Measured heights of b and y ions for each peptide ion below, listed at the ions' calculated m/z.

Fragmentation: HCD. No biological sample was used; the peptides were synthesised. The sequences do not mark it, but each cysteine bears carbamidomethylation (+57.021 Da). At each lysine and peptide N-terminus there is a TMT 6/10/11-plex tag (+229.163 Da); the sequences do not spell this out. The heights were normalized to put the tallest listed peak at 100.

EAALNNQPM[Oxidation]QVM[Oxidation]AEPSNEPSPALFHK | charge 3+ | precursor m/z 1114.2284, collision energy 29
330.7052: 1 "y3(2+)"
359.2128: 4 "b1"
376.2757: 15 "y1"
430.2499: 7 "b2"
471.2921: 12 "y6(2+)"
501.2870: 12 "b3"
513.3347: 18 "y2"
514.8082: 2 "y7(2+)"
563.3345: 19 "y8(2+)"
614.3711: 14 "b4"
627.8558: 2 "y9(2+)"
660.4031: 15 "y3"
684.8773: 2 "y10(2+)"
728.4140: 16 "b5"
773.4871: 7 "y4"
776.9197: 35 "y12(2+)"
841.4410: 3 "y13(2+)"
842.4570: 19 "b6"
844.5242: 2 "y5"
876.9595: 2 "y14(2+)"
941.5770: 21 "y6"
950.4772: 3 "y15(2+)"
970.5155: 100 "b7"
1000.0115: 2 "y16(2+)"
1028.6090: 5 "y7"
1064.0408: 1 "y17(2+)"
1067.5682: 1 "b8"
1125.6617: 58 "y8"
1186.0848: 5 "y19(2+)"
1214.6036: 7 "b9"
1254.7043: 5 "y9"
1342.6622: 8 "b10"
1368.7473: 4 "y10"
1441.7307: 9 "b11"
1455.7793: 5 "y11"
1552.8322: 55 "y12"
1588.7661: 2 "b12"
1659.8032: 2 "b13"
1681.8748: 4 "y13"
1752.9119: 6 "y14"
1788.8458: 6 "b14"
1899.9473: 3 "y15"

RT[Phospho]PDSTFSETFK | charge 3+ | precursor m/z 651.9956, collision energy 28
193.6393: 3 "b1(2+)"
284.1463: 48 "b2(2+)"
312.6996: 5 "y3(2+)"
376.2757: 74 "y1"
386.2713: 5 "b1"
390.1862: 100 "b4(2+)"
433.7022: 18 "b5(2+)"
484.2260: 6 "b6(2+)"
523.3442: 54 "y2"
557.7602: 10 "b7(2+)"
567.2853: 6 "b2"
601.2762: 8 "b8(2+)"
624.3918: 77 "y3"
665.7975: 27 "b9(2+)"
694.3508: 58 "y10(2+)"
716.3214: 9 "b10(2+)"
753.4344: 28 "y4"
840.4664: 41 "y5"
987.5349: 16 "y6"
1088.5825: 10 "y7"
1175.6146: 25 "y8"

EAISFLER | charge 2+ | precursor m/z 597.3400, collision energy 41
175.1190: 100 "y1"
304.1616: 7 "y2"
359.2128: 38 "b1"
417.2456: 6 "y3"
430.2499: 48 "b2"
543.3340: 43 "b3"
564.3140: 6 "y4"
630.3660: 77 "b4"
651.3461: 12 "y5"
764.4301: 7 "y6"
777.4344: 33 "b5"
835.4672: 25 "y7"
890.5185: 7 "b6"

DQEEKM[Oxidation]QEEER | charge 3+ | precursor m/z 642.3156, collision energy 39
175.1190: 67 "y1"
304.1616: 100 "y2"
345.1971: 33 "b1"
433.2041: 17 "y3"
544.8030: 33 "b5(2+)"
602.2983: 25 "b3"
618.3207: 8 "b6(2+)"
731.3409: 17 "b4"
746.8713: 8 "b8(2+)"
790.8748: 8 "y10(2+)"
811.3926: 25 "b9(2+)"
875.9139: 8 "b10(2+)"